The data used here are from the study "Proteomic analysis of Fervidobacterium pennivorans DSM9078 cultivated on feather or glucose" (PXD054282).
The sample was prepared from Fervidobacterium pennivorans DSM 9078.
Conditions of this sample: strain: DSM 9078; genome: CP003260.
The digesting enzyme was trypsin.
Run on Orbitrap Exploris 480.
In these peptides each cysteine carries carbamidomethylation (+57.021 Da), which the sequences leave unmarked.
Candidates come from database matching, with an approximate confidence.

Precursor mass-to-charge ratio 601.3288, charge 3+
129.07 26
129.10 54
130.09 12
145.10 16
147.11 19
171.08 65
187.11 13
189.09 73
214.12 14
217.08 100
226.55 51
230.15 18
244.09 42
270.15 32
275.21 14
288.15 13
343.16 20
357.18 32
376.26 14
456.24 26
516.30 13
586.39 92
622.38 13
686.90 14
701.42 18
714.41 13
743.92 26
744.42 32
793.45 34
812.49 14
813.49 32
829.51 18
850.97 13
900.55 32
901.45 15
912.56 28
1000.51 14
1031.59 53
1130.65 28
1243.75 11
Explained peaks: y1 +K (147.11) | y2 +K (275.21) | y3 +T (376.26) | y5 +PL (586.39) | y6 +D (701.42) | y7 +K (829.51) | y8 +A (900.55) | y9 +M (1031.59) | y9(2+) (516.30) | y10 +V (1130.65) | y11 +L (1243.75) | y11(2+) (622.38) | y12(2+) +E (686.90) | y13(2+) +N (743.92) | y14(2+) +V (793.45) | y15(2+) +D (850.97) | b2 +TD (217.08) | y1-H2O (129.10) | y1-NH3 (130.09) | y7-NH3 (812.49) | a2 (189.09) | a3 (288.15) | internal VN (214.12) | internal TK (230.15) | internal NE (244.09) | internal VNE (343.16) | internal NEL (357.18) | internal VNEL (456.24) | y13(2+) M+1 (744.42)
Sequence: TDVNELVMAKDPLTKK
Chance of being right: 99%
Monoisotopic mass: 1800.9655 Da
Matched intensity: 74%
Bond coverage: 14 of 15
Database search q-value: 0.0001
Source protein: Maltose-binding periplasmic protein (Ferpe_0984, H9UC51)
Observed mass: 1800.965 Da
Stretches of unproven order: P12-L13